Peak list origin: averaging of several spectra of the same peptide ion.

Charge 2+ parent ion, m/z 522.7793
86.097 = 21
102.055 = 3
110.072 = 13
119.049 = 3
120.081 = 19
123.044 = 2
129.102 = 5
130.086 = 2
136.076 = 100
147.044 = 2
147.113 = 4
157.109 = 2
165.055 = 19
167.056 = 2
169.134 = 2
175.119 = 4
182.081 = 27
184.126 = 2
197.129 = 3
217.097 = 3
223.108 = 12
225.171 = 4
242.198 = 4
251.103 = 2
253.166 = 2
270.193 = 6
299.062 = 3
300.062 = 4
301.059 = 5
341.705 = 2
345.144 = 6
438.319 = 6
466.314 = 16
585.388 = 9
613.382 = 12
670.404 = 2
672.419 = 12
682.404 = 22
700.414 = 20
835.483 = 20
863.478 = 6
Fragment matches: 182.081 [y1 +Y]; 345.144 [y2 +Y]; 270.193 [b2 +RI]; 466.314 [b4 +PV]; 613.382 [b5 +F]; 700.414 [b6 +S]; 863.478 [b7 +Y]; 253.166 [b2-NH3]; 682.404 [b6-H2O]; 341.705 [b6-H2O(2+)]; 242.198 [a2]; 438.319 [a4]; 585.388 [a5]; 672.419 [a6]; 835.483 [a7]; 169.134 [PV-CO internal]; 197.129 [PV internal]; 223.108 [SY-CO internal]; 251.103 [SY internal]; 86.097 [imm(L/I)]; 120.081 [imm(F)]; 136.076 [imm(Y)]
First choice: RIPVFSYY
Est. probability: 99%
Theoretical neutral mass: 1043.5440 Da | Backbone bonds with an ion: 5 of 7 | Protein match: Colicin I receptor (cirA, P17315) | Residues whose order the peaks leave open: R1-I2, P3-V4

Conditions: The sample was prepared from Escherichia coli. Precursors were fragmented using HCD.